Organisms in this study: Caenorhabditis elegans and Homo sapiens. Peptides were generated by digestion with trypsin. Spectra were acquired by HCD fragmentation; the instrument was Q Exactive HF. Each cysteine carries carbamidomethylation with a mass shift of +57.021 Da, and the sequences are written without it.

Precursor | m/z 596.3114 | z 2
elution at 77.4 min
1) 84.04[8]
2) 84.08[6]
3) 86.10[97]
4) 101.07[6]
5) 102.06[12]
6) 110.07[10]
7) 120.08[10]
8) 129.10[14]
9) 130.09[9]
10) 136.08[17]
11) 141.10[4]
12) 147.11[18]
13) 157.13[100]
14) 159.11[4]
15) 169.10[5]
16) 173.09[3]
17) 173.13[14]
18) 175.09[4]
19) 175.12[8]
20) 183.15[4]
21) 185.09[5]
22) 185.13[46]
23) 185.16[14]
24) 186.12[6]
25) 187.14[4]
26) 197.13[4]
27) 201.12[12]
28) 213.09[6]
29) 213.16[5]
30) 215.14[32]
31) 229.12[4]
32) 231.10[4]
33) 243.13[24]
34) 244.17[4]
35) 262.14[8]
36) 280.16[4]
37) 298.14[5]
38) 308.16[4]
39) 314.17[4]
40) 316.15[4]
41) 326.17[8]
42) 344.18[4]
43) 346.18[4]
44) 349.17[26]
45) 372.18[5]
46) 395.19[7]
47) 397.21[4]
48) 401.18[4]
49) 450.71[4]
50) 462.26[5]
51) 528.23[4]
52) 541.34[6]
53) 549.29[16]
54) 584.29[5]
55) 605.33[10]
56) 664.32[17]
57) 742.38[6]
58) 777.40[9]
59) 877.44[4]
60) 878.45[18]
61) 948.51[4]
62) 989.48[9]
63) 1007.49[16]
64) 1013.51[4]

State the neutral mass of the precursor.
1190.608 Da [(m/z − 1.00728) × 2].

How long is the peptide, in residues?
11 residues long.

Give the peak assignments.
y1 +K = 147.11, y2 +D = 262.14, y3 +S = 349.17, y4 +I = 462.26, y5 +S = 549.29, y6 +D = 664.32, y7 +L = 777.40, y8 +T = 878.45, y9 +E = 1007.49, b2 +AL = 185.13, b3 +E = 314.17, y1-H2O = 129.10, y1-NH3 = 130.09, y9-H2O = 989.48, b4-H2O = 397.21, a2 = 157.13, int. SI-CO = 173.13, int. TL-CO = 187.14, int. TL-H2O = 197.13, int. SI = 201.12, int. ET-H2O = 213.09, int. TL = 215.14, int. LD = 229.12, int. ET = 231.10, int. LE = 243.13, int. LDS-H2O = 298.14, int. LDS = 316.15, int. LET-H2O = 326.17, int. LET = 344.18, imm(E-H2O) = 84.04, imm(K-NH3) = 84.08, imm(L/I) = 86.10, imm(E) = 102.06

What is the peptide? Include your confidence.
ALETLDSISDK [0.99]

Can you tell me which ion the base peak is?
m/z 157.13 corresponds to a2, i.e. the first 2 residues (AL), charge 1+, minus CO.

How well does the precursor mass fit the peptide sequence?
The error is +4.4 ppm relative to the theoretical m/z of 596.3088.

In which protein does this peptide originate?
T-complex protein 1 subunit epsilon (cct-5, P47209, Caenorhabditis elegans), residues 145 to 155.

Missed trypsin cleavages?
The peptide contains none.